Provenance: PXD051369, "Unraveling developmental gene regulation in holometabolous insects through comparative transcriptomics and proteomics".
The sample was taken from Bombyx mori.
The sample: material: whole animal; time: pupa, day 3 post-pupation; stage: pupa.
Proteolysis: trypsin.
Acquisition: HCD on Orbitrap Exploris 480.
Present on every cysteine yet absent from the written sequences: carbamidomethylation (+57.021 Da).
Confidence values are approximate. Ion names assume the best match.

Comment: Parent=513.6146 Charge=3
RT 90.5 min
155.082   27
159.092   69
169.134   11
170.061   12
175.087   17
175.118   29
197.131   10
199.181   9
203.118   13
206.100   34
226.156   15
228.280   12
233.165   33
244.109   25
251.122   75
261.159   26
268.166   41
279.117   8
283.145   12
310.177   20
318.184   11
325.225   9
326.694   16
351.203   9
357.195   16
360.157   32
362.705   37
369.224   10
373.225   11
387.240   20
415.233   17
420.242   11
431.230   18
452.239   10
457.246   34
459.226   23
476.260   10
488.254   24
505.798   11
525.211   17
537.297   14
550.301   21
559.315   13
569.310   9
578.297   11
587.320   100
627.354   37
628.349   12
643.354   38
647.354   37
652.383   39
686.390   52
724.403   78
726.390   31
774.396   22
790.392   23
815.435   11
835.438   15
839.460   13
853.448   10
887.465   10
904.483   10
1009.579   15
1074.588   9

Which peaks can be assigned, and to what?
* 226.156 = b2
* 268.166 = PGL internal
* 310.177 = y2
* 318.184 = GLF internal
* 360.157 = PFD internal
* 362.705 = y6^2
* 373.225 = b3
* 415.233 = PGLF internal
* 457.246 = y3
* 459.226 = PFDV internal
* 488.254 = b4
* 569.310 = b5-H2O
* 578.297 = PGLFY internal
* 587.320 = b5
* 627.354 = y5
* 686.390 = b6
* 724.403 = y6
* 815.435 = b7
* 835.438 = y7-H2O
* 853.448 = y7

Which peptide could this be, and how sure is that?
KPFDVVEPGLFYK
P(correct): 0.99

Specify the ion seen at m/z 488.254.
The ion b4 accounts for m/z 488.254: the first 4 residues (KPFD), charge 1+.